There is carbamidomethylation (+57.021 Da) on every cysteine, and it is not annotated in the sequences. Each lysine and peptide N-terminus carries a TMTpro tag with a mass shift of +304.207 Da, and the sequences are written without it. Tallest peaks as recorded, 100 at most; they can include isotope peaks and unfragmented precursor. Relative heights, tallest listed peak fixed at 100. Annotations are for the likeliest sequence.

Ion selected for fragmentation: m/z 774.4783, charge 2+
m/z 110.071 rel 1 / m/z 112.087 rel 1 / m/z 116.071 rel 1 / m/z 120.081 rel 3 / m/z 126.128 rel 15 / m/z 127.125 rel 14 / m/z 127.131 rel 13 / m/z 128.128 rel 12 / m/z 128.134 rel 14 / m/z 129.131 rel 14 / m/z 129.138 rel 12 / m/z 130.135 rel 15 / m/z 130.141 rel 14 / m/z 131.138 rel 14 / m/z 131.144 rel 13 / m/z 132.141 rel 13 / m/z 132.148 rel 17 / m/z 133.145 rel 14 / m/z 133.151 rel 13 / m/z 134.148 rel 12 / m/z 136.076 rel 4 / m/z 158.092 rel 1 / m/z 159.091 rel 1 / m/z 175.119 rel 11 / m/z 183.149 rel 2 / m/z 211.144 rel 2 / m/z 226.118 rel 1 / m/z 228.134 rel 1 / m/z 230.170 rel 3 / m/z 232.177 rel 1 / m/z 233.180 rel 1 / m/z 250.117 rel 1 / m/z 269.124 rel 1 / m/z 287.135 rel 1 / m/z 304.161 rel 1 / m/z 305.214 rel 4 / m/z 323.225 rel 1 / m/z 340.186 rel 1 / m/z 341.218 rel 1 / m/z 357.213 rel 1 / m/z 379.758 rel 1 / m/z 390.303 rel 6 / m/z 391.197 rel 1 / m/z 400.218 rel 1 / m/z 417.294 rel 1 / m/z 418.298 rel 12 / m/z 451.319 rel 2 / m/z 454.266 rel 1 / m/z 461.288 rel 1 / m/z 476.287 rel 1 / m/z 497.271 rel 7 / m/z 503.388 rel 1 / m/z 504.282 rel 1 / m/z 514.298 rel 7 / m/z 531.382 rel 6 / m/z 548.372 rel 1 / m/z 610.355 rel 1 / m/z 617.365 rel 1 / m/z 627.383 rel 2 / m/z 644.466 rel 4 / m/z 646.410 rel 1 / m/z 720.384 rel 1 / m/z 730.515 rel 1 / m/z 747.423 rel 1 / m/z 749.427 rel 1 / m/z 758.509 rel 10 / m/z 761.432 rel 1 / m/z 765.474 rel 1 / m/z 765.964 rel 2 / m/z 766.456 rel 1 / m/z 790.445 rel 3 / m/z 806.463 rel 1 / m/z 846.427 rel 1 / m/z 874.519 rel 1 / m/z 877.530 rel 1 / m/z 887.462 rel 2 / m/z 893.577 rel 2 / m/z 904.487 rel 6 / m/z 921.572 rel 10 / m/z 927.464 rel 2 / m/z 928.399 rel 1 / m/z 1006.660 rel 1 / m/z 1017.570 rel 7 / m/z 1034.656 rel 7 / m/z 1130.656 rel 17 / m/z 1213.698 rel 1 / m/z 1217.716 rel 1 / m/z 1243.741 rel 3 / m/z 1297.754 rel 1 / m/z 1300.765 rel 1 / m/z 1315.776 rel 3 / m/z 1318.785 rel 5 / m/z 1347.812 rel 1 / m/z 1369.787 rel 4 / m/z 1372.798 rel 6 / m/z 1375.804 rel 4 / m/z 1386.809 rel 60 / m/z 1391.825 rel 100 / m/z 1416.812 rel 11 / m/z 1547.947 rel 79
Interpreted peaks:
1547.947 parent
132.148 tag reporter
1130.656 y9
130.135 tag reporter
126.128 tag reporter
128.134 tag reporter
131.138 tag reporter
127.125 tag reporter
133.145 tag reporter
129.131 tag reporter
130.141 tag reporter
127.131 tag reporter
133.151 tag reporter
132.141 tag reporter
131.144 tag reporter
128.128 tag reporter
418.298 b1
129.138 tag reporter
134.148 tag reporter
175.119 y1
758.509 b4
921.572 b5
1017.570 y8
514.298 y4
1034.656 b6
497.271 y4-NH3
531.382 b2
904.487 y7
390.303 a1
644.466 b3
136.076 immonium Y
305.214 tag ion
790.445 y6
627.383 y5
893.577 a5
887.462 y7-NH3
765.964 parent-NH3(2+)
340.186 internal-PLE
1006.660 a6
504.282 internal-LLNY
287.135 y2-NH3
304.161 y2
765.474 parent-H2O(2+)
158.092 y1-NH3
391.197 internal-LNY
341.218 internal-LLN
610.355 y5-NH3
730.515 a4
112.087 immonium R-NH3
503.388 a2
400.218 y3-NH3
Plausible peptides:
1) ILLNYLPLER: 0.99
Modifications: only the fixed ones
Chemical formula: C67[13C]7H123N15[15N]2O18
Calculated mass: 1546.9408 Da
Precursor error: +0.8 ppm
Explained intensity: 65%
Order not shown by the fragments: P7-L8

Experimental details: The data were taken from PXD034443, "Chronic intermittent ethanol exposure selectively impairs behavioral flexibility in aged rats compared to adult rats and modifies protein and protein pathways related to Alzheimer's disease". Source organism: Rattus norvegicus. Recorded for this sample: material: hippocampus; time: young adult (8 weeks old at start); tmt mix: ethanol gavage and water gavage rats; fraction: 21. The peptides come from proteins digested with trypsin. The mass spectrometer used for acquisition was Q Exactive HF.